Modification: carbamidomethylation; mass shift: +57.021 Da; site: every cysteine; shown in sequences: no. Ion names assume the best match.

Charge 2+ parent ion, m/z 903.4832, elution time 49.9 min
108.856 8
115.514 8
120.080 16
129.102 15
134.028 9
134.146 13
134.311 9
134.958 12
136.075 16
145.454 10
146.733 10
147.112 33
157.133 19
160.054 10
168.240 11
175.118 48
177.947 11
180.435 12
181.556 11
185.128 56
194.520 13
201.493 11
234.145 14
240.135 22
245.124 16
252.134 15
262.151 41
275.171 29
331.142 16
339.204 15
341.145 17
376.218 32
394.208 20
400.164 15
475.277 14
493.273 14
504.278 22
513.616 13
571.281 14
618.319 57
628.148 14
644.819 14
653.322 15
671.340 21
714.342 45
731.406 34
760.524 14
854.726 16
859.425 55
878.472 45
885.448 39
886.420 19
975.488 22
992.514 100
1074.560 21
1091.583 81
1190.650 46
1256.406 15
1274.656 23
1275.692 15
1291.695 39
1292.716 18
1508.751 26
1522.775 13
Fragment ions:
m/z 147.112: y(1)
m/z 275.171: y(3)
m/z 376.218: y(4)
m/z 504.278: y(5)
m/z 618.319: y(6)
m/z 731.406: y(7)
m/z 878.472: y(8)
m/z 992.514: y(9)
m/z 1091.583: y(10)
m/z 1190.650: y(11)
m/z 1291.695: y(12)
m/z 1508.751: y(14)
m/z 185.128: b(2)
m/z 129.102: y(1)-H2O
m/z 975.488: y(9)-NH3
m/z 1074.560: y(10)-NH3
m/z 157.133: a(2)
m/z 331.142: LGC internal
m/z 120.080: imm F
Suggested sequence: LALGCTVVNFLNQTGAK
Match confidence: 0.99
Could also be: -
Chemical formula: C79H132N22O24S
Monoisotopic mass: 1804.9506 Da
Matched intensity: 47%
Backbone bonds with an ion: 13 of 16
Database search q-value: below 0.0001
Precursor neutral mass: 1804.952 Da

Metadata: Biological source: Prevotella intermedia ATCC 25611 = DSM 20706. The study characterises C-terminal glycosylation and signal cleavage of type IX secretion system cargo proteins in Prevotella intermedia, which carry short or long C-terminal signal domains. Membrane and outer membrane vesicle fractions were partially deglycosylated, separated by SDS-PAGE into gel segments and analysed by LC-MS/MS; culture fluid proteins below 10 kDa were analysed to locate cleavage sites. Sample conditions: strain: ATCC 25611; medium: brain-heart infusion and tryptic soy broth with hemin, vitamin K and cysteine; time: 24 h growth. The proteins had been digested by trypsin. Run on Orbitrap Fusion Lumos.